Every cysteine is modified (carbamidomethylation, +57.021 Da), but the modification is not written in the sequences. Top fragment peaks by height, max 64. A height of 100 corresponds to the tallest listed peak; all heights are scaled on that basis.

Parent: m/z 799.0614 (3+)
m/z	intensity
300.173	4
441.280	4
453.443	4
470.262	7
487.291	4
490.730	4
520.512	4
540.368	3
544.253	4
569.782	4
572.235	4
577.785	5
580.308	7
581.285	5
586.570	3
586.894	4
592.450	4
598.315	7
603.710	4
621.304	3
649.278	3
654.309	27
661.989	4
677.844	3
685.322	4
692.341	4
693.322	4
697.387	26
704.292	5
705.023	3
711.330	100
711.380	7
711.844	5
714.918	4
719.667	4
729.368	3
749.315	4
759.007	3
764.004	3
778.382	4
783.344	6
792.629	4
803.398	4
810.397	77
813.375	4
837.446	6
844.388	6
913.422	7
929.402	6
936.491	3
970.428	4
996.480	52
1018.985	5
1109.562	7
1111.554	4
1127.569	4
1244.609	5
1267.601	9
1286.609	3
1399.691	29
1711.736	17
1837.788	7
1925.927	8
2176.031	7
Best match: EVIQQVTGTDTNIWVGGYDATK (probable)
Modified residues: none | Mass error: -3.3 ppm | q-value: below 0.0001 | Protein: Galactose-specific lectin nattectin-like (LOC118496539, A0A8D0DEG4) | Measured neutral mass: 2394.162 Da | Stretches of unproven order: E1-Q4, T7-N12, G17-K22
Assigned peaks: y(7) = 711.330, y(8) = 810.397, y(9) = 996.480, b(13) = 1399.691, y(6) = 654.309, b(6) = 697.387, y(18) = 1925.927, b(5) = 598.315, y(10) = 1109.562, b(5)-H2O = 580.308, b(4) = 470.262, b(8)-H2O = 837.446, b(5)-NH3 = 581.285, y(19)-NH3++ = 1018.985, IW internal = 300.173, y(7)-H2O = 693.322, b(12) = 1286.609

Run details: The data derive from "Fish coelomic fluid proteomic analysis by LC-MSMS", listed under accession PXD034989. Protease for the digest: trypsin. The mass spectrometer was timsTOF Pro.